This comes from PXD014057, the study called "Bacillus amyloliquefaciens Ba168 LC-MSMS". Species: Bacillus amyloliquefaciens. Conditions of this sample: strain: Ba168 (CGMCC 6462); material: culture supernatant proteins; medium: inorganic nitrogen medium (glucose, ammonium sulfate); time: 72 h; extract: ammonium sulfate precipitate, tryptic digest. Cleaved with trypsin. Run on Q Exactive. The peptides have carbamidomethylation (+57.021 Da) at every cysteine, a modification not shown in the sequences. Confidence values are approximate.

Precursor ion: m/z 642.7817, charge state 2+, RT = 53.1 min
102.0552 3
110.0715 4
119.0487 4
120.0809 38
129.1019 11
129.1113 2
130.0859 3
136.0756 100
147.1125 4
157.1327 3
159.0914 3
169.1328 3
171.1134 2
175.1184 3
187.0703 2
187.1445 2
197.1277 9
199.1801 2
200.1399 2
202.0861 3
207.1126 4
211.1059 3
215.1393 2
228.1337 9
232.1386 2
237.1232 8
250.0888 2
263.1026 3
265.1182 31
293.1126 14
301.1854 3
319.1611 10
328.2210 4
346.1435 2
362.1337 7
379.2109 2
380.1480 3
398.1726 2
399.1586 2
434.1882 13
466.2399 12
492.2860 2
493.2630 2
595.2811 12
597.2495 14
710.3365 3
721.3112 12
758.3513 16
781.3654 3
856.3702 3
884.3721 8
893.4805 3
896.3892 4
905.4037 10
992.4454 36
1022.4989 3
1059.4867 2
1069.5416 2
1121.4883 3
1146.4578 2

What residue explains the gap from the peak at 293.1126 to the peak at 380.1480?
The distance between the peaks is 87.0354, which fits the residue mass of serine (S), 87.0320.

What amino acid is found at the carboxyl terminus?
Arginine, symbol R.

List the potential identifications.
YESFYESFGR (confident, 99%)

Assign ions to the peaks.
* 102.0552 = imm(E)
* 120.0809 = imm(F)
* 136.0756 = imm(Y)
* 175.1184 = y1
* 232.1386 = y2
* 265.1182 = a2
* 293.1126 = b2
* 362.1337 = b3-H2O
* 379.2109 = y3
* 380.1480 = b3
* 398.1726 = internal-SFY
* 466.2399 = y4
* 595.2811 = y5
* 758.3513 = y6
* 905.4037 = y7
* 992.4454 = y8
* 1121.4883 = y9

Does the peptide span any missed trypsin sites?
None.